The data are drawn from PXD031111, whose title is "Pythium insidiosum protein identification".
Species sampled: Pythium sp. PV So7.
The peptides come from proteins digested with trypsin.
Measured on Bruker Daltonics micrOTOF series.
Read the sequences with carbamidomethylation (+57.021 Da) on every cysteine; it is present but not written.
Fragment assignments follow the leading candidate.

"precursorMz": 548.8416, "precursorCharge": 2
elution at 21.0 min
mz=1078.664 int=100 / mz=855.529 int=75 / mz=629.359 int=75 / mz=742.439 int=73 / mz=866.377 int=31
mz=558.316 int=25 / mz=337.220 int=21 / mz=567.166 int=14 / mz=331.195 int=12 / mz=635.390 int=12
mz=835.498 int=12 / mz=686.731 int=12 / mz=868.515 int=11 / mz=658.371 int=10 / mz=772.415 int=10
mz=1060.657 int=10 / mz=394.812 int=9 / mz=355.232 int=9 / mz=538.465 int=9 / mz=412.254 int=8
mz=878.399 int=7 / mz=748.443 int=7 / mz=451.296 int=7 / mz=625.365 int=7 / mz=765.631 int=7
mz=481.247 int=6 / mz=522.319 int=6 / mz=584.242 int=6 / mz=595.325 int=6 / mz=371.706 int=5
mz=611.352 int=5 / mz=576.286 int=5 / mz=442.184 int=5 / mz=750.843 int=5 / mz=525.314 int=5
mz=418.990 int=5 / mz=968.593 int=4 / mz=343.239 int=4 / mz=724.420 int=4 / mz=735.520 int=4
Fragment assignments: 331.195 is y3, 337.220 is b3-H2O, 355.232 is b3, 412.254 is int(LLAN), 451.296 is b4-NH3, 522.319 is b5-NH3, 558.316 is y5, 611.352 is y6-H2O, 629.359 is y6, 635.390 is b6-H2O, 724.420 is y7-H2O, 742.439 is y7, 835.498 is b8-H2O, 855.529 is y8, 968.593 is y9
Sequence: QLLLANISPK
P(correct): 99%
Alternatives: none close
Calculated mass: 1095.6652 Da; Matched intensity: 54%; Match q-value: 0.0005; Protein: glucan 1,4-alpha-glucosidase (P43SY_005952, A0AAD5Q595); Protein positions: 185-194; Precursor neutral mass: 1095.669 Da; Stretches of unproven order: N6-I7, S8-K10